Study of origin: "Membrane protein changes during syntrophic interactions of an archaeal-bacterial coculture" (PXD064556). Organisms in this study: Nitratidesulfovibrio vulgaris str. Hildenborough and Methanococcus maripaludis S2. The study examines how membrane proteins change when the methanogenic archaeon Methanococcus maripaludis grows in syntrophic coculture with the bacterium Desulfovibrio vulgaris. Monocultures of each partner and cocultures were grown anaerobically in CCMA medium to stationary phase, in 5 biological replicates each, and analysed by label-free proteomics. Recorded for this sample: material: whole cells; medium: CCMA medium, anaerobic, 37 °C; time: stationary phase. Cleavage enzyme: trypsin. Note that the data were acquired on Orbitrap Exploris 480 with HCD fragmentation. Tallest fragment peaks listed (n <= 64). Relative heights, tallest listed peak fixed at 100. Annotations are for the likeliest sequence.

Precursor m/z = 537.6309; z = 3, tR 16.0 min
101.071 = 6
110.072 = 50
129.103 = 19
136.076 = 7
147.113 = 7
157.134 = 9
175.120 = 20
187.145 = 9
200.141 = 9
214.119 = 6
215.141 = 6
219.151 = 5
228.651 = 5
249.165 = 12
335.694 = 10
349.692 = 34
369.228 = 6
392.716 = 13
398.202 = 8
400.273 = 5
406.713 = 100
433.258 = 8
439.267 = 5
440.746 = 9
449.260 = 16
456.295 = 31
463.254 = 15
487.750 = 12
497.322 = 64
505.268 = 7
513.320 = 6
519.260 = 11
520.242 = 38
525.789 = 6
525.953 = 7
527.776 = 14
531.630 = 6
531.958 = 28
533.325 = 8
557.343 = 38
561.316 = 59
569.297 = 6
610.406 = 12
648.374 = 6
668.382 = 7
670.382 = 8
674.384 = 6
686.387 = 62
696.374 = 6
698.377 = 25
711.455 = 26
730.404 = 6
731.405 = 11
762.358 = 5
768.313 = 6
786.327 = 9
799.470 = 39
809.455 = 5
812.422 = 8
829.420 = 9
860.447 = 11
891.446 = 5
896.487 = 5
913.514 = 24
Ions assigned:
175.120 y1
456.295 y4
228.651 y4(2+)
557.343 y5
686.387 y6
799.470 y7
913.514 y8
525.789 y9(2+)
433.258 b3
561.316 b4
698.377 b5
349.692 b5(2+)
812.422 b6
406.713 b6(2+)
463.254 b7(2+)
527.776 b8(2+)
439.267 y4-17
668.382 y6-18
896.487 y8-17
398.202 b6-17(2+)
519.260 b8-17(2+)
569.297 b9-18(2+)
533.325 a4
670.382 a5
531.630 prec-18(3+)
531.958 prec-17(3+)
101.071 immonium Q
110.072 immonium H
136.076 immonium Y
Rank 1: RYLQHNIETPLAR
How sure: 0.99
Share of listed intensity explained: 62% | Source protein: Chaperone protein ClpB (clpB, Q72AW6) | Protein's organism: Nitratidesulfovibrio vulgaris | Precursor neutral mass: 1609.871 Da